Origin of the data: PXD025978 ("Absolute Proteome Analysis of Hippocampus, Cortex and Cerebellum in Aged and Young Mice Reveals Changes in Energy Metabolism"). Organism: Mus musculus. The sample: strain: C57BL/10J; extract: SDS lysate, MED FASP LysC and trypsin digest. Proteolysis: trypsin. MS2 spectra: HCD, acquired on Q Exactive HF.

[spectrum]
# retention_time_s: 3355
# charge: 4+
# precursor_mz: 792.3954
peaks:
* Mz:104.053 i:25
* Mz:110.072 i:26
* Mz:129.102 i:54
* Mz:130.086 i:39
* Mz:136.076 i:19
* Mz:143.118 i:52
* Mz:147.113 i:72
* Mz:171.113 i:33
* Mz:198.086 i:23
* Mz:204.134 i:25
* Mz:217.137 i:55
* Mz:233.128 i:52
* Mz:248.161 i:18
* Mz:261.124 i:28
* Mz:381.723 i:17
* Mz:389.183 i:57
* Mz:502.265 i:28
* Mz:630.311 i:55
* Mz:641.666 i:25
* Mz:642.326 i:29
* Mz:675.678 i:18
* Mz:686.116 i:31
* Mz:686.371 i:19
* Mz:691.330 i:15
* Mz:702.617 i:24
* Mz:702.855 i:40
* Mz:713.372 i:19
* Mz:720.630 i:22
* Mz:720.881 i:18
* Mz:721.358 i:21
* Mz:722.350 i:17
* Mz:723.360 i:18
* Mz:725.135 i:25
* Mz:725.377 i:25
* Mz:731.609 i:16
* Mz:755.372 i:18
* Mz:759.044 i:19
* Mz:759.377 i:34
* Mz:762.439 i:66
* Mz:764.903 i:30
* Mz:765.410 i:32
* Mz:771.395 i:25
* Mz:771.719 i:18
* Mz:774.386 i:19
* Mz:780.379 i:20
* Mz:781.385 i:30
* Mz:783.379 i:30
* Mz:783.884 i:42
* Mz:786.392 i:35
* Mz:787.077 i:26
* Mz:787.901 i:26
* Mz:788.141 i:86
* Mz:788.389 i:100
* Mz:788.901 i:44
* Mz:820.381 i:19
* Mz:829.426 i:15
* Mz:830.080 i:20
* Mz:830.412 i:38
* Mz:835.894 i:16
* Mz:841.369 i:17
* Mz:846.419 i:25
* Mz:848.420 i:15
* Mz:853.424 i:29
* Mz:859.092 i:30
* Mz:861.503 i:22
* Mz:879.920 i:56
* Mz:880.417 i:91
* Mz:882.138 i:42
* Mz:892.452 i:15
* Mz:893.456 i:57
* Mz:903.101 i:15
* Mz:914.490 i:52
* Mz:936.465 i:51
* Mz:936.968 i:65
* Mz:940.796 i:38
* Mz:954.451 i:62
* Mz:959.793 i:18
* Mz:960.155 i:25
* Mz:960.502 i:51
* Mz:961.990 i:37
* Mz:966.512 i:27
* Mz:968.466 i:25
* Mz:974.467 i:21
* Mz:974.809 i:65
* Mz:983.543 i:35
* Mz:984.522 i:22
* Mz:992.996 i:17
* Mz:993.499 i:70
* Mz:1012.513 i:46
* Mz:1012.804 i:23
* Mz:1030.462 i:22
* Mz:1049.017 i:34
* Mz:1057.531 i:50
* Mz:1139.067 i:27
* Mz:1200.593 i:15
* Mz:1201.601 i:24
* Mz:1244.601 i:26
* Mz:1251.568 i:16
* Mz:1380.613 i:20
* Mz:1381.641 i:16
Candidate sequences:
1) MIDERQQELTHQEHRVMLVNSMNTVK	confident
Elemental formula: C131H220N42O43S3
Theoretical neutral mass: 3165.5482 Da
Precursor error: +1.4 ppm
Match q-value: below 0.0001
Species: Mus musculus
Assigned peaks: 104.05 M immonium | 110.07 H immonium | 129.10 y1-H2O | 130.09 y1-NH3 | 147.11 y1 | 217.14 a2 | 641.67 y16^3+ | 691.33 b11^2+ | 721.36 b17^3+ | 755.37 b12^2+ | 759.04 b18^3+ | 759.38 b18^3+ isotope | 764.90 y13^2+ | 765.41 y13^2+ isotope | 787.90 prec-H2O^4+ | 788.14 prec-NH3^4+ | 788.39 prec-NH3^4+ isotope | 829.43 y14^2+ | 830.08 b20^3+ | 830.41 b20^3+ isotope | 859.09 b21^3+ | 892.45 y8 | 893.46 y15^2+ | 936.47 y23^3+ | 940.80 b23^3+ | 961.99 y16^2+ | 974.47 b24^3+ | 974.81 y24^3+ | 1012.51 y17^2+ | 1030.46 b8 | 1244.60 b10 | 1381.64 b11